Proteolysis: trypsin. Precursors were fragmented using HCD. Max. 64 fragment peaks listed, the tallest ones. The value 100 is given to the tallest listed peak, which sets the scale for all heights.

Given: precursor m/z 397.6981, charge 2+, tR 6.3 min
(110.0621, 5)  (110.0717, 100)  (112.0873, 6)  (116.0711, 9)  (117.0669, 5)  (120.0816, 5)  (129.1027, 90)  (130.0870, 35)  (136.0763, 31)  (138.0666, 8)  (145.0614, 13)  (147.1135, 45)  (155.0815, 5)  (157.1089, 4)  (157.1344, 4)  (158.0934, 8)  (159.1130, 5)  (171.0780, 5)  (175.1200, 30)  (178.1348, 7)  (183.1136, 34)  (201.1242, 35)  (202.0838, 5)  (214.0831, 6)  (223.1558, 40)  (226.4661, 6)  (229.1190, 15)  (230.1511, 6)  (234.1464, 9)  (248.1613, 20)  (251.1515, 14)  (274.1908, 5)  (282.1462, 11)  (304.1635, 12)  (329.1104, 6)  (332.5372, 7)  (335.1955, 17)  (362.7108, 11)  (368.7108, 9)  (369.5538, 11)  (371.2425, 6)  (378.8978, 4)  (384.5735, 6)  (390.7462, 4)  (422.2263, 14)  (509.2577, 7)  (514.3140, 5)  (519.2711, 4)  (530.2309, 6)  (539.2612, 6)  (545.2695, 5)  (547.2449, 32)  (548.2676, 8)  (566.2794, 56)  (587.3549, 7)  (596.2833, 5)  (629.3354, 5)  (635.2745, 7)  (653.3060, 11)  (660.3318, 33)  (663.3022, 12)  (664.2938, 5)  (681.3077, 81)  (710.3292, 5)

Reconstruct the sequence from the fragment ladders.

Given a precursor m/z of 397.6981 and a charge of 2+, the neutral mass equals 793.382 Da.

y series (read from the C-terminus; start 19.018, water plus a proton):
y1 147.1135: +128.0957 = K
y2 248.1613: +101.0478 = T
y3 335.1955: +87.0342 = S
y4 422.2263: +87.0308 = S
y5 509.2577: +87.0314 = S
y6 566.2794: +57.0217 = G
y7 681.3077: +115.0283 = D
End of the y ladder to MH+: 113.08 = L/I

Matched to LDGSSSTK, 793.382 Da calc. The masses do not tell L from I, so that choice is not read from the ladders.

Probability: 0.99
Fragment annotation: 129.1027 y1-H2O; 681.3077 y7; 566.2794 y6; 147.1135 y1; 130.0870 y1-NH3; 201.1242 a2; 248.1613 y2; 335.1955 y3; 229.1190 b2; 422.2263 y4; 663.3022 y7-H2O; 548.2676 y6-H2O; 509.2577 y5; 230.1511 y2-H2O